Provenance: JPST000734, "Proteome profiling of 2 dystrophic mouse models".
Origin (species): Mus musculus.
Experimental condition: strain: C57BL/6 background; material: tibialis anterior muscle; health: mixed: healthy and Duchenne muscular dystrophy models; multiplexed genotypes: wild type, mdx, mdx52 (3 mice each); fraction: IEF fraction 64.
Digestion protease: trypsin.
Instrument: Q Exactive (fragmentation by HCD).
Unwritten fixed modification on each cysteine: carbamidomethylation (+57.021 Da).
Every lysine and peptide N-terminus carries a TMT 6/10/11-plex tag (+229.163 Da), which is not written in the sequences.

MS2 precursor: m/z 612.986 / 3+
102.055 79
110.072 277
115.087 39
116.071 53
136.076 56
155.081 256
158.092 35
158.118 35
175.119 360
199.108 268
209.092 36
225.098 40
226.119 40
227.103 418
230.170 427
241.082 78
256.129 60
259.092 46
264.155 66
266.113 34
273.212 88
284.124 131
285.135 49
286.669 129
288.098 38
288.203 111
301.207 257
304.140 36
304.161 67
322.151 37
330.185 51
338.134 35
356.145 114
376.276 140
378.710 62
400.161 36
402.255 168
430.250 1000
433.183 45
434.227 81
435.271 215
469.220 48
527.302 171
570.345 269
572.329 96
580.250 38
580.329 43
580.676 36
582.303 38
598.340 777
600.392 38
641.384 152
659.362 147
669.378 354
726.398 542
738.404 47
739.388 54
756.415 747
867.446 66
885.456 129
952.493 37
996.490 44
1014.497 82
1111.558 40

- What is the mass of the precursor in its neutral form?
  1835.936 Da; that is (m/z − 1.00728) times 3.

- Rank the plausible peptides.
  AEPAAGPEEPSHFLR (0.99)

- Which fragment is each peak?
  - imm E, 102.055
- imm H, 110.072
- internal GP, 155.081
- y1-NH3, 158.092
- y1, 175.119
- internal EP-CO, 199.108
- internal EP-H2O, 209.092
- internal SH, 225.098
- internal AGP, 226.119
- internal EP, 227.103
- cleaved tag, 230.170
- internal EE-H2O, 241.082
- internal EE, 259.092
- internal GPE-H2O, 266.113
- a1, 273.212
- internal GPE, 284.124
- internal HF, 285.135
- y4(2+), 286.669
- y2, 288.203
- b1, 301.207
- internal PSH-H2O, 304.140
- internal PSH, 322.151
- y5(2+), 330.185
- internal PEE-H2O, 338.134
- internal PEE, 356.145
- y6(2+), 378.710
- a2, 402.255
- b2, 430.250
- y7-H2O(2+), 434.227
- y3, 435.271
- internal PSHF, 469.220
- b3, 527.302
- a4, 570.345
- y4, 572.329
- b4-H2O, 580.329
- internal PSHFL, 582.303
- b4, 598.340
- a5, 641.384
- y5, 659.362
- b5, 669.378
- b6, 726.398
- y6-H2O, 738.404
- y6-NH3, 739.388
- y6, 756.415
- y7-H2O, 867.446
- y7, 885.456
- b8, 952.493
- y8-H2O, 996.490
- y8, 1014.497
- y9, 1111.558

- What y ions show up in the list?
  y1, y2, y3, y4, y5, y6, y7, y8 and y9.

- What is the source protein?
  Prickle planar cell polarity protein 3 (Prickle3, Q80VL3), residues 416 to 430.

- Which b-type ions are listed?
  b1, b2, b3, b4, b5, b6 and b8.